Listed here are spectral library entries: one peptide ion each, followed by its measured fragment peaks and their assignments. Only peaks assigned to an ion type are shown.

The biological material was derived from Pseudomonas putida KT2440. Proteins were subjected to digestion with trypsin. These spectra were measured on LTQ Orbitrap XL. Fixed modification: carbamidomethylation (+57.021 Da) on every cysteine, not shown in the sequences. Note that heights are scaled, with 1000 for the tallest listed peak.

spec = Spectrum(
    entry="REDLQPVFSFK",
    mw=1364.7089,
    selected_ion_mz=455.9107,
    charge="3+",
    peaks=[(101.071, 148, "imm Q"), (120.081, 1000, "imm F"), (129.102, 218, "y1-H2O+"), (147.112, 81, "y1+"), (362.706, 63, "y6++"), (381.213, 25, "y3+"), (401.178, 509, "b3+"), (514.260, 301, "b4+"), (528.281, 159, "y4+"), (609.340, 84, "y5-H2O+"), (642.321, 109, "b5+"), (724.406, 288, "y6+")]
)
Match confidence: 99%

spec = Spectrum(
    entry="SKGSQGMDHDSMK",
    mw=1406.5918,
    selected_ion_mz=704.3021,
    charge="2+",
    peaks=[(129.102, 1000, "y1-H2O+"), (147.112, 154, "y1+"), (216.135, 369, "b2+"), (365.183, 225, "y3+"), (596.738, 195, "y11++"), (617.268, 173, "y5+"), (695.295, 232, "p-H2O++"), (920.357, 157, "y8+"), (1043.411, 88, "b10+"), (1135.458, 39, "y10+"), (1192.475, 433, "y11+")]
)
Match confidence: 99%